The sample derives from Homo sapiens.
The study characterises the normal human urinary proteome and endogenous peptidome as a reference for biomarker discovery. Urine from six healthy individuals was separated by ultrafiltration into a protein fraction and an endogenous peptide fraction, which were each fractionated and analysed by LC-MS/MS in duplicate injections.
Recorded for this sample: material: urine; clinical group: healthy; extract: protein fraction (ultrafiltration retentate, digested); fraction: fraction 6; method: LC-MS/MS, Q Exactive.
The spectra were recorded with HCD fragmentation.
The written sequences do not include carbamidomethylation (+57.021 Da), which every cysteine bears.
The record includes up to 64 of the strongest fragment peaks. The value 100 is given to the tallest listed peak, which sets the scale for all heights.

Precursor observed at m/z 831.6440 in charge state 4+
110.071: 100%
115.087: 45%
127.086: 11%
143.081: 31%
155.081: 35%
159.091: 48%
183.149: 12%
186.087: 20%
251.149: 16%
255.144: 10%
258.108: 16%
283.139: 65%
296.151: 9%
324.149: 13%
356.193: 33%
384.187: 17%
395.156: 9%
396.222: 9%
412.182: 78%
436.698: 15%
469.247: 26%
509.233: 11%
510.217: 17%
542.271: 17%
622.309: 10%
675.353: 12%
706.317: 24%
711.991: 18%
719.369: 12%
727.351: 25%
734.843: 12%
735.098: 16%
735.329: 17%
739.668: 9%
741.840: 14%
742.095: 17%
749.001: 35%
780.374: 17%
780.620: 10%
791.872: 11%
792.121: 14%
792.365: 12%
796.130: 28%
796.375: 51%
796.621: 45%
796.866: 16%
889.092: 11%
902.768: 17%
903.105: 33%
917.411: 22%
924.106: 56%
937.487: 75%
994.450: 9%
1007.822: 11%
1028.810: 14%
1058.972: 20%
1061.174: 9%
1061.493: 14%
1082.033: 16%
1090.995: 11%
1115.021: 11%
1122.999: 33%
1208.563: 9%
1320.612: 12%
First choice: AAPGQEPPEHM[Oxidation]AELQRNEQEQPLGQWHLS 90%
Modified residues: oxidation on M11
Elemental formula: C142H215N43O48S
Monoisotopic mass: 3322.5425 Da
Precursor mass error: +1.3 ppm
Bonds covered: 8 of 28
Measured neutral mass: 3322.547 Da
Residues whose order the peaks leave open: G4-E6, P7-M11, A12-Q21, P22-L23, G24-Q25, H27-S29
Peak annotations:
110.071 → Imm-H
115.087 → a2
143.081 → b2
159.091 → Imm-W
283.139 → int PGQ
356.193 → y3
396.222 → int QPLG
412.182 → int PGQE
469.247 → y8++
509.233 → int PGQEP
542.271 → y4
727.351 → y6
924.106 → y23+++
937.487 → y8
1028.810 → y26+++
1082.033 → y18++